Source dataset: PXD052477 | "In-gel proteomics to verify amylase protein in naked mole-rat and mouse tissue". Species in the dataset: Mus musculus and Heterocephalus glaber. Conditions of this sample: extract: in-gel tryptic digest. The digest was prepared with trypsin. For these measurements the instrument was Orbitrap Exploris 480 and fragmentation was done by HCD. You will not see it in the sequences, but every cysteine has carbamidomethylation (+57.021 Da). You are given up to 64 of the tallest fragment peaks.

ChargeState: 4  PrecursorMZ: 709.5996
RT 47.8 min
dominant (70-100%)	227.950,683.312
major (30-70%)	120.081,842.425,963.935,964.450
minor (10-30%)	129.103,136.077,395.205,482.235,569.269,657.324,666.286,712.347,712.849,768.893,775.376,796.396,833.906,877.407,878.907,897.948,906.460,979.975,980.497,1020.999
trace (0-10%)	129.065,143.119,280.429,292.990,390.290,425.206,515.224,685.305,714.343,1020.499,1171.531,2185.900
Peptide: GIKDQDGYFQFLGRADDIINSSGYR
Estimated confidence: firm
Monoisotopic mass: 2834.3624 Da | Intensity explained: 63% | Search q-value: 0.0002 | Order not shown by the fragments: G1-D6, G13-I18, G23-R25
Peak annotations: 395.205 = y3, 482.235 = y4, 569.269 = y5, 683.312 = y6, 796.396 = y7, 712.347 = y13++, 768.893 = y14++, 842.425 = y15++, 906.460 = y16++, 979.975 = y17++, 657.324 = b6, 714.343 = b7, 877.407 = b8, 1020.499 = b18++, 666.286 = y6-NH3, 833.906 = y15-NH3++, 897.948 = y16-NH3++, 143.119 = a2, 120.081 = immonium F, 136.077 = immonium Y, 712.849 = y13++ isotope, 1020.999 = b18++ isotope